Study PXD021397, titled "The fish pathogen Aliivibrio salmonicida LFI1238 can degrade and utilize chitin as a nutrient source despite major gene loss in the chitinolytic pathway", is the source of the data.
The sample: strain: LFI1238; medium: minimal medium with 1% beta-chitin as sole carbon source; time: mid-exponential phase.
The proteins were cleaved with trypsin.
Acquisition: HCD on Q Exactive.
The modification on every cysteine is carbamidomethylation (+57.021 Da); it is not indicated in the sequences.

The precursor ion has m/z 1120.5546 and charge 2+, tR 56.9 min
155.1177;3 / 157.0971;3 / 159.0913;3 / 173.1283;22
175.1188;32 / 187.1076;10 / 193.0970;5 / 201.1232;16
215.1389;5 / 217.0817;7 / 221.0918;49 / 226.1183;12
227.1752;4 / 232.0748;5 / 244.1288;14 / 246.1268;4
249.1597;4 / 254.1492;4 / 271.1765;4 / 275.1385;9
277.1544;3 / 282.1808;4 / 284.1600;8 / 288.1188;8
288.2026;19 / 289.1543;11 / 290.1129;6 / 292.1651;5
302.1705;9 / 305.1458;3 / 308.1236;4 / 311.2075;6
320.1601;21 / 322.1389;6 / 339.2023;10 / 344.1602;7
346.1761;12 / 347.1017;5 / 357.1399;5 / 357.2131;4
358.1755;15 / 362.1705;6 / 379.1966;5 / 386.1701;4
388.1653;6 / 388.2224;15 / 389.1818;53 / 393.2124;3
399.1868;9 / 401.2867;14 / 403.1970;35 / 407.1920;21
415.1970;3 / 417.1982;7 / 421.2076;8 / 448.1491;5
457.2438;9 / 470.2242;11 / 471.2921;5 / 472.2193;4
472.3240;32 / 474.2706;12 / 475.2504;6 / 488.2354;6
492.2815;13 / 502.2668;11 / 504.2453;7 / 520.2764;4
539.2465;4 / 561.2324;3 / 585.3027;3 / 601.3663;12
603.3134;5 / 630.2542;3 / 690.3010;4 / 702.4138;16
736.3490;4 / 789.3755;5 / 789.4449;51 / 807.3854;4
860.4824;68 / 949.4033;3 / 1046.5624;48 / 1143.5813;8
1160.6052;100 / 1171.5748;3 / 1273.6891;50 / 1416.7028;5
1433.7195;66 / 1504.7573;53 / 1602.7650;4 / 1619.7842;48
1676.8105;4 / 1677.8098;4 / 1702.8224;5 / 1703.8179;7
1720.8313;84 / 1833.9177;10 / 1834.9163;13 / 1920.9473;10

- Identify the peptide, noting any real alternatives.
    YGVSITDACINWASTEALLR (99%)

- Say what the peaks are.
  GV internal (157.0971), imm(W) (159.0913), SI-CO internal (173.1283), y1 (175.1188), VS internal (187.1076), a2 (193.0970), SI internal (201.1232), IT internal (215.1389), TD internal (217.0817), b2 (221.0918), GVS-H2O internal (226.1183), LL internal (227.1752), AC internal (232.0748), GVS internal (244.1288), y2-NH3 (271.1765), SIT-H2O internal (284.1600), TDA internal (288.1188), y2 (288.2026), a3 (292.1651), SIT internal (302.1705), b3 (320.1601), DAC internal (347.1017), GVSI internal (357.2131), a4 (379.1966), CIN internal (388.1653), b4-H2O (389.1818), y3 (401.2867), b4 (407.1920), SITD internal (417.1982), TDAC internal (448.1491), y4 (472.3240), a5 (492.2815), b5-H2O (502.2668), b5 (520.2764), y5 (601.3663), b6-H2O (603.3134), y6 (702.4138), b7 (736.3490), b8-H2O (789.3755), y7 (789.4449), b8 (807.3854), y8 (860.4824), b9-H2O (949.4033), y9 (1046.5624), y10-NH3 (1143.5813), y10 (1160.6052), y11 (1273.6891), y12-NH3 (1416.7028), y12 (1433.7195), y13 (1504.7573), y14-NH3 (1602.7650), y14 (1619.7842), y15-H2O (1702.8224), y15-NH3 (1703.8179), y15 (1720.8313), y16 (1833.9177), y16 isotope (1834.9163), y17 (1920.9473)

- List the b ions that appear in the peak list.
  b2, b3, b4, b5, b7 and b8.

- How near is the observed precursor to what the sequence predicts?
  Error +0.1 ppm vs. calculated m/z 1120.5544.